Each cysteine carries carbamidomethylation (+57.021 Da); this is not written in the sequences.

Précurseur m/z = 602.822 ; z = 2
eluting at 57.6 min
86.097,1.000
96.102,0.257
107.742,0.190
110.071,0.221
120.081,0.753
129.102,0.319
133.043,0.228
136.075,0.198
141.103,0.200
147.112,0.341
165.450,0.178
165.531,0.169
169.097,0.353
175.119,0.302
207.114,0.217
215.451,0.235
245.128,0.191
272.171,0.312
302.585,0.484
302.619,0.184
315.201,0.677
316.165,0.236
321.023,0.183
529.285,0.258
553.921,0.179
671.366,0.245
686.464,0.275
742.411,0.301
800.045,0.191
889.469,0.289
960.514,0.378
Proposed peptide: FPAFAIQDPAK (prob. 0.99)
Modifications: none
Calculated mass: 1203.6288 Da
Taxon: Aspergillus brasiliensis
Stretches of unproven order: I6-D8, P9-A10
Interpreted peaks:
147.112 → y1
315.201 → y3
671.366 → y6
742.411 → y7
889.469 → y8
960.514 → y9
529.285 → y10++
245.128 → b2
316.165 → b3
129.102 → y1-H2O
141.103 → internal PA-CO
169.097 → internal PA
86.097 → imm. L/I
120.081 → imm. F

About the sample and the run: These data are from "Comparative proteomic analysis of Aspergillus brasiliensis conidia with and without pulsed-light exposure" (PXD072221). Biological source: Aspergillus brasiliensis CBS 101740. Enzymatic digestion was performed using trypsin. Run on Q Exactive HF.